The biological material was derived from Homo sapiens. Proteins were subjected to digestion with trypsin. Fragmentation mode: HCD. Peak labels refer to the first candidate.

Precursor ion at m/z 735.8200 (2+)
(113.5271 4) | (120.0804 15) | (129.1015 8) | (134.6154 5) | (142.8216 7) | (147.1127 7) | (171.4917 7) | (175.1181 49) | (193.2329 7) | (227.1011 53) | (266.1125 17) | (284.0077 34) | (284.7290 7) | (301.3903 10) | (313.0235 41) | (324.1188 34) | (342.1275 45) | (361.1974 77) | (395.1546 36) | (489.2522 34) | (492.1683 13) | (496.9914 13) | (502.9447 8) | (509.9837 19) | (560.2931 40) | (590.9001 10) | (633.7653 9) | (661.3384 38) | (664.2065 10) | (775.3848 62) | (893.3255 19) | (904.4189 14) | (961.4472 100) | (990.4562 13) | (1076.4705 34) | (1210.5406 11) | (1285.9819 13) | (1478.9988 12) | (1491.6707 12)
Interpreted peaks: 175.12 -> y1 +R, 361.20 -> y2 +W, 489.25 -> y3 +Q, 560.29 -> y4 +A, 661.34 -> y5 +T, 775.38 -> y6 +N, 904.42 -> y7 +E, 961.45 -> y8 +G, 1076.47 -> y9 +D, 266.11 -> b3 +(-17.03)-QGP, 395.15 -> b4 +E, 492.17 -> b5-H2O, 893.33 -> b9-H2O, 227.10 -> int. PE, 324.12 -> int. PED-H2O, 342.13 -> int. PED
Best candidate: (-17.03)-QGPEDGENTAQWR (high, 90%)
Modifications: cyclisation to pyroglutamate on the N-terminus; Error: +5.6 ppm; Bonds covered: 10 of 12; Organism: Homo sapiens; Measured neutral mass: 1469.625 Da; Order not fixed by the main ion series: Q1-P3